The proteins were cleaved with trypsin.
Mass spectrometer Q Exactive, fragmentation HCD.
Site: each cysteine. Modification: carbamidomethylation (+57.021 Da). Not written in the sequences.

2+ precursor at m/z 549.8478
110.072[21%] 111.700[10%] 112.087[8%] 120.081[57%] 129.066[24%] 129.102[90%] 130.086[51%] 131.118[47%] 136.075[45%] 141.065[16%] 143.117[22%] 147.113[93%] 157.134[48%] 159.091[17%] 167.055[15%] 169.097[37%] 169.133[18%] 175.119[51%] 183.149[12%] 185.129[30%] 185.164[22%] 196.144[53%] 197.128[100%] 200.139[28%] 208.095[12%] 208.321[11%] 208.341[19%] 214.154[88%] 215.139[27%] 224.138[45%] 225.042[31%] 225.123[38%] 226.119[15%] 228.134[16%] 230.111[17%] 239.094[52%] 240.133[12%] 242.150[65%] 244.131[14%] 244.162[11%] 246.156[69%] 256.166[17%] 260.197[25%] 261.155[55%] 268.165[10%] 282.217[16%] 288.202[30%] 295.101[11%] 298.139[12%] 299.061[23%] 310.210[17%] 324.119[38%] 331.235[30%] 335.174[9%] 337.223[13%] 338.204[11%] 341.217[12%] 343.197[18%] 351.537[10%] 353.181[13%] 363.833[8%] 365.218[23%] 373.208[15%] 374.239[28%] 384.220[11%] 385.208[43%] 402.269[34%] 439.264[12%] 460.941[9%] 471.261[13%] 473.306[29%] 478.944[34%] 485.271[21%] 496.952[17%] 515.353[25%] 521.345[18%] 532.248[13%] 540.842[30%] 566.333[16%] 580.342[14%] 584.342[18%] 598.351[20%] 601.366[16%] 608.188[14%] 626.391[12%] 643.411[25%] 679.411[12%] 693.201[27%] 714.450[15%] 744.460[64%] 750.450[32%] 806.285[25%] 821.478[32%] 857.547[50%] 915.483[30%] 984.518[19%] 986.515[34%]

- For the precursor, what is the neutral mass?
  It is 1097.681 Da, since (m/z − 1.00728) × 2 gives that value.

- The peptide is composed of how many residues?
  A total of 10 residues.

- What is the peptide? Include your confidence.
  QLLTQLAAIK
Probability: 99%
Next best: none close

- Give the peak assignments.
  147.113: y1; 129.102: y1-H2O; 214.154: a2; 242.150: b2; 744.460: y7; 130.086: y1-NH3; 857.547: y8; 224.138: b2-H2O; 225.123: b2-NH3; 402.269: y4; 821.478: b8-H2O; 750.450: b7-H2O; 331.235: y3; 540.842: precursor-H2O 2+; 515.353: y5; 260.197: y2; 643.411: y6; 343.197: int. LTQ; 584.342: b5; 256.166: int. LAA; 566.333: b5-H2O; 337.223: b3-H2O; 679.411: b6-H2O; 626.391: y6-NH3; 338.204: b3-NH3

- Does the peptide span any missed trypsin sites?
  No site was missed.

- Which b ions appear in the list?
  b2 and b5.

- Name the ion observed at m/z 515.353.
  Ion y5 is the peak at m/z 515.353: the last 5 residues (LAAIK), charge 1+.

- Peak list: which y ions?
  y1, y2, y3, y4, y5, y6, y7 and y8.